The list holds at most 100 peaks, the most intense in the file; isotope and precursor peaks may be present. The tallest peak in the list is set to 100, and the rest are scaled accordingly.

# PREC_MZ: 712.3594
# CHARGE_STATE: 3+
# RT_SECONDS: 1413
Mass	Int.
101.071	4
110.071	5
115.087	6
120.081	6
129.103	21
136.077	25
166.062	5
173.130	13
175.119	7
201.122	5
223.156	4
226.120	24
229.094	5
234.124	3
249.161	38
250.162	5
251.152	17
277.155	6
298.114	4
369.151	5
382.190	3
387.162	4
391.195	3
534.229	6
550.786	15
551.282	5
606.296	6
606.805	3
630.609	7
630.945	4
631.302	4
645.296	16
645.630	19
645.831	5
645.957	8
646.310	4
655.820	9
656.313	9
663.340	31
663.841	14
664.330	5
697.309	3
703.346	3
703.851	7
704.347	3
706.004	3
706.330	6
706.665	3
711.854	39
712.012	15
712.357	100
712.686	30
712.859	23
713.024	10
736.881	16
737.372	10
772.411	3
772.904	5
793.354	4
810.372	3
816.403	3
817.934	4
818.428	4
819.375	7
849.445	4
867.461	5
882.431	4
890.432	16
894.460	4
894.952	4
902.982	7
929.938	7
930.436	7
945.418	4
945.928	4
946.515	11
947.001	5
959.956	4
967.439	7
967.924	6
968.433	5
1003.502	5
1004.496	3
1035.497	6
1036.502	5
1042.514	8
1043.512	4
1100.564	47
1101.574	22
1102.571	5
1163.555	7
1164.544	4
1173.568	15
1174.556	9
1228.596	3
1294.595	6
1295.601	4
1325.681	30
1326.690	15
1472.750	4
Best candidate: YINNSAFPQPLAEEEEKR - 99%
Modifications: none; Chemical formula: C94H143N25O32; Theoretical neutral mass: 2134.0331 Da; Share of listed intensity explained: 55%; Bonds covered: 10 of 17; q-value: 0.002; From protein: RNA polymerase sigma factor (DEACI_1516, A0A8S0VX47); Species: Acididesulfobacillus acetoxydans; Measured neutral mass: 2134.056 Da; Residues the ladder does not order: Y1-I2, N4-A6, E13-K17
Peaks accounted for: [(175.119, "y1"), (819.375, "y6"), (890.432, "y7"), (1003.502, "y8"), (1100.564, "y9"), (550.786, "y9++"), (1228.596, "y10"), (1325.681, "y11"), (663.340, "y11++"), (1472.750, "y12"), (736.881, "y12++"), (929.938, "y16++"), (277.155, "b2"), (391.195, "b3"), (810.372, "b7"), (1035.497, "b9"), (606.296, "y10-NH3++"), (645.296, "b6-H2O"), (793.354, "b7-NH3"), (249.161, "a2"), (712.357, "precursor+++"), (226.120, "int. PQ"), (229.094, "int. NN"), (387.162, "int. NNSA"), (101.071, "Q immonium"), (120.081, "F immonium"), (136.077, "Y immonium"), (250.162, "a2 isotope"), (663.841, "y11++ isotope"), (712.686, "precursor+++ isotope"), (713.024, "precursor+++ 2nd isotope"), (930.436, "y16++ isotope"), (1036.502, "b9 isotope"), (1101.574, "y9 isotope"), (1102.571, "y9 2nd isotope"), (1326.690, "y11 isotope")]

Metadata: Source organism: Acididesulfobacillus acetoxydans. The sample was digested using trypsin. Instrument: Orbitrap Exploris 480, HCD.